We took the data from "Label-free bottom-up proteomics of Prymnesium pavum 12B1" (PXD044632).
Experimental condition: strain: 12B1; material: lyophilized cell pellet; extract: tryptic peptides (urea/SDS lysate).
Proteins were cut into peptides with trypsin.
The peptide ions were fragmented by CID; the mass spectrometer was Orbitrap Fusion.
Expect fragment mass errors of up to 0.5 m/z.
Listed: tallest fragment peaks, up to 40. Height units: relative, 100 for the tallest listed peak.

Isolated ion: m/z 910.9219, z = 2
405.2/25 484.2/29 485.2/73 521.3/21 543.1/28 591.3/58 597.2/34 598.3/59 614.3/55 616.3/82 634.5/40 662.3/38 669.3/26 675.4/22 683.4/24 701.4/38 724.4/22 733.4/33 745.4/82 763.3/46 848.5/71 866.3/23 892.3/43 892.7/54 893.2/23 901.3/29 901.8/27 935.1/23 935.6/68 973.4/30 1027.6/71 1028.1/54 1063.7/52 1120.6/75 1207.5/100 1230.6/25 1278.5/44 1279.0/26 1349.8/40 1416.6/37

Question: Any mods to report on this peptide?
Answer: No, nothing to report.

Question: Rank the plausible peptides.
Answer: SAAELAASGQSDAAGEMVR
Confidence: firm

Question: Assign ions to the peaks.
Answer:
y3+ 405.2
b6+ 543.1
y5+ 591.3
b7+ 614.3
y6+ 662.3
y14++ 675.4
b8-H2O+ 683.4
b8+ 701.4
y7+ 733.4
y8+ 848.5
precursor-H2O++ 901.8
y9+ 935.6
b11+ 973.4
y10+ 1063.7
y11+ 1120.6
y12+ 1207.5
b14+ 1230.6
y13+ 1278.5
y14+ 1349.8
b16+ 1416.6

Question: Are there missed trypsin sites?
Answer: Zero missed sites.

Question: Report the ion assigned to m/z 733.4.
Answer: m/z 733.4 is due to y7+, that is, the last 7 residues (AAGEMVR), charge 1+.

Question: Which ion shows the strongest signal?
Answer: m/z 1207.5 represents y12+, namely the last 12 residues (SGQSDAAGEMVR), charge 1+.